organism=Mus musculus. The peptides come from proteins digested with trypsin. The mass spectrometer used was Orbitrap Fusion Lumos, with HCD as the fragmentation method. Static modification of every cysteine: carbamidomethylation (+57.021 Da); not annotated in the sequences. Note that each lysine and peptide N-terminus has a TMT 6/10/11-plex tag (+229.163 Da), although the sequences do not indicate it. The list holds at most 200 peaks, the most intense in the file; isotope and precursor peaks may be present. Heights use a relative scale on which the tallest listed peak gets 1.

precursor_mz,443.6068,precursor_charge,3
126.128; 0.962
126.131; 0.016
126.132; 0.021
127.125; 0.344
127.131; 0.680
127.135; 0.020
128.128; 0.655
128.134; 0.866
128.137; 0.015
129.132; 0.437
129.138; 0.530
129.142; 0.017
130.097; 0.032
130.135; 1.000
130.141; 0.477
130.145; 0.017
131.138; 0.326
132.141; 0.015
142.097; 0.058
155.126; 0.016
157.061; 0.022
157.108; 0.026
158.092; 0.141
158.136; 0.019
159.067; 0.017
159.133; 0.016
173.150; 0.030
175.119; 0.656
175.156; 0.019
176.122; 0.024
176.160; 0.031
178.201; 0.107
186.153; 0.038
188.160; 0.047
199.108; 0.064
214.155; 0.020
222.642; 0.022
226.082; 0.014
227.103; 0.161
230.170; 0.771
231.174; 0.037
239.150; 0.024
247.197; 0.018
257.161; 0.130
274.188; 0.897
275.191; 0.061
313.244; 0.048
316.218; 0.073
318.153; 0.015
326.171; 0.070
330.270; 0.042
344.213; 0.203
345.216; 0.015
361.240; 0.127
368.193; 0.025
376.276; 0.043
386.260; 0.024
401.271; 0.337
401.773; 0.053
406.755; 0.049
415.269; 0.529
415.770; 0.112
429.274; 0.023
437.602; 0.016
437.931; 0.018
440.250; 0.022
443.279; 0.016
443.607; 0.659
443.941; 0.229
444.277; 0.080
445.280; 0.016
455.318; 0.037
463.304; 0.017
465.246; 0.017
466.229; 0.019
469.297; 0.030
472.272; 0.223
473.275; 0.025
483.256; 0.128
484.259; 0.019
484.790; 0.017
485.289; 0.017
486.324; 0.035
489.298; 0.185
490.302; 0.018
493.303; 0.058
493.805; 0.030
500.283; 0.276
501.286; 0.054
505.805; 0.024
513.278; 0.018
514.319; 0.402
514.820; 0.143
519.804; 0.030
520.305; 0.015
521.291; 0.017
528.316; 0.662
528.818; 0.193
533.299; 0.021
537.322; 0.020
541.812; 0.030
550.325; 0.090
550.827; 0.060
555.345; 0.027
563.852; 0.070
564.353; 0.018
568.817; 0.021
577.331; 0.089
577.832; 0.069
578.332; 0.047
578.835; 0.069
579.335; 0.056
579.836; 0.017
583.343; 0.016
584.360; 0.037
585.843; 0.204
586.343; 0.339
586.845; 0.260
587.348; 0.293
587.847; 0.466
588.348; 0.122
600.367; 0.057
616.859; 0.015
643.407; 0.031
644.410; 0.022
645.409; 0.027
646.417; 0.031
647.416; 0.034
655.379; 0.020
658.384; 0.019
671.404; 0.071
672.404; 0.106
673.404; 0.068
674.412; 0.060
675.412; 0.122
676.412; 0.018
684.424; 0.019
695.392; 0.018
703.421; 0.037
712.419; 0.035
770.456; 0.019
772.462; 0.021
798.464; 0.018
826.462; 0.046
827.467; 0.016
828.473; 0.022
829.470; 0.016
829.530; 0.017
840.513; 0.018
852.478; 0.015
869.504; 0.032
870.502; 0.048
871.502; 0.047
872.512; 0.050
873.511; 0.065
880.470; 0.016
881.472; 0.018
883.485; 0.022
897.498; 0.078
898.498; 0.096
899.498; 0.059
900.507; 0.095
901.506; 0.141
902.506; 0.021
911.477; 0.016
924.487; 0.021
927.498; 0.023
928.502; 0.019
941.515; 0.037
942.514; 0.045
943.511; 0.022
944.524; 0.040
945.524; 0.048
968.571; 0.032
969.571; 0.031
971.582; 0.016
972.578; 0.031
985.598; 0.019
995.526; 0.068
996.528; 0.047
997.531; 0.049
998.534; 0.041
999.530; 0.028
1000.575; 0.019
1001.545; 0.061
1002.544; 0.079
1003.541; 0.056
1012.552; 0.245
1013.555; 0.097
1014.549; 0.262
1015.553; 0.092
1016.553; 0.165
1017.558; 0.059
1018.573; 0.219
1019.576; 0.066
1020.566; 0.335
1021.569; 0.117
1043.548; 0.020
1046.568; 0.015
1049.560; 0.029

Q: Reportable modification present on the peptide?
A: None.

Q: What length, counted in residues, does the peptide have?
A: Its length is 7 residues.

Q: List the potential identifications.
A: NQKPEVR (confidence 0.99)

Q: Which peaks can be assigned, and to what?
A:
126.128,reporter
126.131,reporter
126.132,reporter
127.125,reporter
127.131,reporter
127.135,reporter
128.128,reporter
128.134,reporter
128.137,reporter
129.132,reporter
129.138,reporter
129.142,reporter
130.135,reporter
130.141,reporter
130.145,reporter
131.138,reporter
132.141,reporter iso1
157.108,y1-H2O
158.092,y1-NH3
175.119,y1
176.122,y1 iso1
230.170,intact tag
231.174,intact tag iso1
257.161,y2-NH3
274.188,y2
275.191,y2 iso1
316.218,a1
326.171,internal PEV
344.213,b1
345.216,b1 iso1
406.755,b3-NH3(2+)
415.269,b3(2+)
415.770,b3(2+) iso1
429.274,y5(2+)
437.602,p-H2O(3+)
437.931,p-NH3(3+)
443.607,p(3+)
443.941,p(3+) iso1
444.277,p(3+) iso2
472.272,b2
473.275,b2 iso1
483.256,y4-NH3
484.259,y4-NH3 iso1
484.790,y6-NH3(2+)
485.289,y6-NH3(2+) iso1
493.303,y6(2+)
493.805,y6(2+) iso1
500.283,y4
501.286,y4 iso1
519.804,b5-NH3(2+)
520.305,b5-NH3(2+) iso1
528.316,b5(2+)
528.818,b5(2+) iso1
584.360,internal KPE
712.419,internal QKPE
829.530,b3
840.513,y5-NH3
968.571,y6-NH3
969.571,y6-NH3 iso1
985.598,y6

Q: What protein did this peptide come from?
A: Large ribosomal subunit protein eL24 (Rpl24, Q8BP67), residues 95 to 101.